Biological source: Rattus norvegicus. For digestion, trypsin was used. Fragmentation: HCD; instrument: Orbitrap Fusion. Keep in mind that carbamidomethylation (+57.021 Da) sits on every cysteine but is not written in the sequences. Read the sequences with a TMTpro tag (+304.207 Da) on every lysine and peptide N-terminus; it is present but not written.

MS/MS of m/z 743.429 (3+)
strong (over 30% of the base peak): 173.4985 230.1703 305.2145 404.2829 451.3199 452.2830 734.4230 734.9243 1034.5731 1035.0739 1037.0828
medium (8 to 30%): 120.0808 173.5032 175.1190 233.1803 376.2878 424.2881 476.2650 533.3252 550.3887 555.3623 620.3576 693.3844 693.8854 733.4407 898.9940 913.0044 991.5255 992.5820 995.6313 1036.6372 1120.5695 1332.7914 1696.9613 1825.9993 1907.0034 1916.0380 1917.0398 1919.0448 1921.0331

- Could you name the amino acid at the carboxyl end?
  Residue: lysine (K).

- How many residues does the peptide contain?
  The peptide is 13 residues long.

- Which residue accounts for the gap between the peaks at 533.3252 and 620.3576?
  A residue mass of 87.0320, that of serine (S), matches the observed gap of 87.0324.

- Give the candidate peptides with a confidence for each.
  VESLEEEIQFLRK, confident, 99%

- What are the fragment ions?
  120.0808 Imm-F, 305.2145 whole tag, 376.2878 a1, 404.2829 b1, 451.3199 y1, 533.3252 b2, 620.3576 b3, 733.4407 b4, 913.0044 y12(2+), 991.5255 b6, 995.6313 y5, 1120.5695 b7

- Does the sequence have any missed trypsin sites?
  Uncut after R12; total 1.

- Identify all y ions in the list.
  y1, y5 and y12.

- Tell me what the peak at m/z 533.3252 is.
  m/z 533.3252 is due to b2, that is, the first 2 residues (VE), charge 1+.